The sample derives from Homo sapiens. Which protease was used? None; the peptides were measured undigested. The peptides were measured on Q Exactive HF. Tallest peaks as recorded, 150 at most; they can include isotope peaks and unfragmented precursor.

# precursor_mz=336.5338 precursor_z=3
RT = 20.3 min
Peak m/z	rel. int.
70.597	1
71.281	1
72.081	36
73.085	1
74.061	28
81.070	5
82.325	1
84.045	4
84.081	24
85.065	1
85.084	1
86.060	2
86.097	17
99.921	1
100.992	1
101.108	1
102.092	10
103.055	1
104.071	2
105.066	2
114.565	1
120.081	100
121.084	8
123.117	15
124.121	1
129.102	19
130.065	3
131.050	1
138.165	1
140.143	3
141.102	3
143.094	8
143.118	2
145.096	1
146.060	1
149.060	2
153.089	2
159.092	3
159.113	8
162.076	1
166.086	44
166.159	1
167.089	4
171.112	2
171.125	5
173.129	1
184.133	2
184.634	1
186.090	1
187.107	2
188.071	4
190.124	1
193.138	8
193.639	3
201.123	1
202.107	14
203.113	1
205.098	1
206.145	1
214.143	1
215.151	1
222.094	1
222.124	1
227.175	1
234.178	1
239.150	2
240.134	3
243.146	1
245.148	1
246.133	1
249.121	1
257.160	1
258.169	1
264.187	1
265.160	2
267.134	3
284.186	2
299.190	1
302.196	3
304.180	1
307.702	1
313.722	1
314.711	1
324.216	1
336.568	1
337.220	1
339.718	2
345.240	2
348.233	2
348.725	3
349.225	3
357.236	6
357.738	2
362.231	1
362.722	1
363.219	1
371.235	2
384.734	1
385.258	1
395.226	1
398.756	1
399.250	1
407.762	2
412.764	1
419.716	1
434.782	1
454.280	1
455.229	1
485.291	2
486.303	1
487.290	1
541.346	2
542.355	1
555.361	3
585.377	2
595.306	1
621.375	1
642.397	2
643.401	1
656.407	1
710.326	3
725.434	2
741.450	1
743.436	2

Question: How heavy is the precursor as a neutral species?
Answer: A neutral mass of 1006.580 Da follows from (m/z − 1.00728) × 3.

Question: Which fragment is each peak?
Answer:
* 166.086 = y1 +F
* 267.134 = y2 +T
* 257.160 = b2 +KQ
* 385.258 = b3 +K
* 193.138 = b3²⁺
* 555.361 = b5 +GL
* 642.397 = b6 +S
* 741.450 = b7 +V
* 371.235 = b7²⁺
* 249.121 = y2-H2O
* 239.150 = b2-H2O
* 240.134 = b2-NH3
* 120.081 = b2-H2O²⁺
* 184.133 = b3-H2O²⁺
* 362.231 = b7-H2O²⁺
* 362.722 = b7-NH3²⁺
* 412.764 = b8-H2O²⁺
* 101.108 = a1
* 143.118 = internal-GL-CO
* 159.113 = internal-SV-CO
* 171.112 = internal-GL
* 173.129 = internal-LS-CO
* 187.107 = internal-SV
* 201.123 = internal-LS
* 72.081 = imm(V)
* 74.061 = imm(T)
* 84.045 = imm(Q-NH3)
* 84.081 = imm(K-NH3)
* 86.097 = imm(L/I)
* 73.085 = imm(V) isotope
* 85.084 = imm(K-NH3) isotope
* 167.089 = y1 isotope
* 184.634 = b3-H2O²⁺ isotope
* 193.639 = b3²⁺ isotope
* 643.401 = b6 isotope

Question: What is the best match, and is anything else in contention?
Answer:
1) KQKGLSVTF (0.98)

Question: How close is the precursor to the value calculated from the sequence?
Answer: m/z calculated: 336.5343. Resulting error: -1.5 ppm.